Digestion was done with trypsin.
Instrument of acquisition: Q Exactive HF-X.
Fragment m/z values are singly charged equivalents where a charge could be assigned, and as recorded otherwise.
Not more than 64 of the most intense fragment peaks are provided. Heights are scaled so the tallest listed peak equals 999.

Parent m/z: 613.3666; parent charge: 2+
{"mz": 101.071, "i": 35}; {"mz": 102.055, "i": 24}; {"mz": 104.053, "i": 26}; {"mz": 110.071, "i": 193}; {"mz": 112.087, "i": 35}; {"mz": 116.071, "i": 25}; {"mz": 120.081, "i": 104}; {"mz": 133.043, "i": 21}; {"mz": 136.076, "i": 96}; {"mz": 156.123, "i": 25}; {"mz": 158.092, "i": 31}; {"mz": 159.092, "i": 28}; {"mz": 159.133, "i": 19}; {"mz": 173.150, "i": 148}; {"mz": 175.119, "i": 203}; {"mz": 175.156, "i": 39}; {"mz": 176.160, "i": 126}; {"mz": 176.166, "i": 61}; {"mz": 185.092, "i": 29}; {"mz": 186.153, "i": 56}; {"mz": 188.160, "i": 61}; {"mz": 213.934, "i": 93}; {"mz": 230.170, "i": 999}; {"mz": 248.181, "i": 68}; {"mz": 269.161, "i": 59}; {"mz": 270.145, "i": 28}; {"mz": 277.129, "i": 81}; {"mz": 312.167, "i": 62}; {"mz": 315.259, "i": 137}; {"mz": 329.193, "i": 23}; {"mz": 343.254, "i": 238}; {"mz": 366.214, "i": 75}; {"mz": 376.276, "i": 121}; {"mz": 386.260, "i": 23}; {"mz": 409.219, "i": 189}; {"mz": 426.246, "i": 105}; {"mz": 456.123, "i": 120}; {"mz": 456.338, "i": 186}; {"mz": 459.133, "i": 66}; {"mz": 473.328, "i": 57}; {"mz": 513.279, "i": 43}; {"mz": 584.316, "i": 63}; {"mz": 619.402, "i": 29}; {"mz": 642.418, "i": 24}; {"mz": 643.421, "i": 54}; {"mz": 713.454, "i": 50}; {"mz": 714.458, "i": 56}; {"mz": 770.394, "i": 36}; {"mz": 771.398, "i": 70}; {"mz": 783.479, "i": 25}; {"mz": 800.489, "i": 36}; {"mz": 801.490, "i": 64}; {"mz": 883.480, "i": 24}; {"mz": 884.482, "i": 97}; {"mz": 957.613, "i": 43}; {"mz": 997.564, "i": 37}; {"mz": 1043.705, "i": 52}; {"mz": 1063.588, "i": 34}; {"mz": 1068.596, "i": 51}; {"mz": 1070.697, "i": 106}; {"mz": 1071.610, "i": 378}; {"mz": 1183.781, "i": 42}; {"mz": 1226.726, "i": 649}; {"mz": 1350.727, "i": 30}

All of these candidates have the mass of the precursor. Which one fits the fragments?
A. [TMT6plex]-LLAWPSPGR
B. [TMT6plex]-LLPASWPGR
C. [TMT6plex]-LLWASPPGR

(C)
b and y ions with a match: 8 for A, 6 for B and 12 for C.

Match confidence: 0.99
Peak labels:
112.087,imm(R-NH3)
158.092,y1-NH3
159.092,imm(W)
175.119,y1
230.170,tag ion
312.167,y3-NH3
315.259,a1
329.193,y3
343.254,b1
409.219,y4-NH3
426.246,y4
456.338,b2
513.279,y5
584.316,y6
642.418,b3
713.454,b4
770.394,y7
800.489,b5
883.480,y8